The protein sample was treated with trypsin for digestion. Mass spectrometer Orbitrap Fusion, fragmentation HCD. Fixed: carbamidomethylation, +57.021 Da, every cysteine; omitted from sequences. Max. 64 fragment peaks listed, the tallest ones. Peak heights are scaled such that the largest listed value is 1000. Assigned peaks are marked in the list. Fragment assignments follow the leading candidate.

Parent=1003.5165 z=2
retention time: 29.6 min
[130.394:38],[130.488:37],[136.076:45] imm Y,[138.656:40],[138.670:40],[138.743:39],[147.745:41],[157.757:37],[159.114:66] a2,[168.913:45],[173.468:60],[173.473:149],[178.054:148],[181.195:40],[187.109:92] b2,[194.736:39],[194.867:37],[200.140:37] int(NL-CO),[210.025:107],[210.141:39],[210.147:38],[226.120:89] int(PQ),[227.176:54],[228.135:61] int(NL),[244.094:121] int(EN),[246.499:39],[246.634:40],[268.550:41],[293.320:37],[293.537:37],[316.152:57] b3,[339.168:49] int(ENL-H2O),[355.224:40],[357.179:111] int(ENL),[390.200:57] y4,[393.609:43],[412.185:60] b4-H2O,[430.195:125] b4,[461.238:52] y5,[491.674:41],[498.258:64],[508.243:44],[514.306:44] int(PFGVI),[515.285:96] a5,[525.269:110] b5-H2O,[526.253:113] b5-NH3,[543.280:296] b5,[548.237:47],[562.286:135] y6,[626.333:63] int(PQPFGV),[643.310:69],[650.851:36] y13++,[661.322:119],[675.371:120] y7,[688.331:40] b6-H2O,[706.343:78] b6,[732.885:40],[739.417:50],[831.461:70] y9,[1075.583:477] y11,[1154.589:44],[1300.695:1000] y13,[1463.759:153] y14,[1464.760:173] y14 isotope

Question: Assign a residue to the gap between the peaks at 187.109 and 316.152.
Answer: The spacing of 129.043 matches glutamate (E), whose residue mass is 129.043.

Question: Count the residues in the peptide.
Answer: 19 residues.

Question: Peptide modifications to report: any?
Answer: No, none.

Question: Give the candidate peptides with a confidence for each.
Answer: SVENLYPQPFGVITAGADK (high, 99%)

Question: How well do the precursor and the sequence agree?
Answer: Compared with the calculated m/z (1003.5151), the error amounts to +1.4 ppm.

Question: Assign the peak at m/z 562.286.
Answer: At m/z 562.286 the ion is y6, which denotes the last 6 residues (TAGADK), charge 1+.

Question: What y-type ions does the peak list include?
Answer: y4, y5, y6, y7, y9, y11, y13 and y14.

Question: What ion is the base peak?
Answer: The peak at m/z 1300.695 is the ion y13, which here means the last 13 residues (PQPFGVITAGADK), charge 1+.